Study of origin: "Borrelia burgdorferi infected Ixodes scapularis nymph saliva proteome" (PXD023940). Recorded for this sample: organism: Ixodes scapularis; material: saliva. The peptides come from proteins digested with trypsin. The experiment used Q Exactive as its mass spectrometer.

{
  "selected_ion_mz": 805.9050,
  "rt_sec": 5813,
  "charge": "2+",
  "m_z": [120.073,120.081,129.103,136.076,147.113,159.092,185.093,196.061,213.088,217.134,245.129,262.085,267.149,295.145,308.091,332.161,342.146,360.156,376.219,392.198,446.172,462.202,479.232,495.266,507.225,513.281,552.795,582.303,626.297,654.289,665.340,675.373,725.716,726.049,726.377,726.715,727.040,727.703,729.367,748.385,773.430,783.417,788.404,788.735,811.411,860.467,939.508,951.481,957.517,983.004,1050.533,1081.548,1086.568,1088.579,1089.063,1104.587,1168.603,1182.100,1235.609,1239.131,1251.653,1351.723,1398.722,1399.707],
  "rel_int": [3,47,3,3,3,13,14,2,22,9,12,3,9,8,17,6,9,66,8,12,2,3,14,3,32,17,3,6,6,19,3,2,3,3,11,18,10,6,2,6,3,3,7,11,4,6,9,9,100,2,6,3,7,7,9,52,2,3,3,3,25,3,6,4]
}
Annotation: y(1) at 147.113; y(3) at 376.219; y(4) at 513.281; y(6) at 773.430; y(7) at 860.467; y(8) at 957.517; y(9) at 1104.587; y(9)++ at 552.795; y(10) at 1251.653; y(11) at 1398.722; y(12)++ at 748.385; b(2) at 213.088; b(3) at 360.156; b(4) at 507.225; b(5) at 654.289; y(1)-H2O at 129.103; y(4)-H2O at 495.266; y(8)-H2O at 939.508; y(9)-H2O at 1086.568; b(3)-H2O at 342.146; a(2) at 185.093; a(3) at 332.161; a(4) at 479.232; a(5) at 626.297; int PF-CO at 217.134; int PF at 245.129; int FF-CO at 267.149; int FF at 295.145; int PFF at 392.198; int PSFIH at 582.303; imm F at 120.081
Peptide: DPFFFPSFIHTQK (99%)
PTMs: none | Chemical formula: C80H107N17O19 | Bond coverage: 10 of 12 | Protein match: Catalase (A0A4D5RXB2) | Order not shown by the fragments: F8-I9, T11-Q12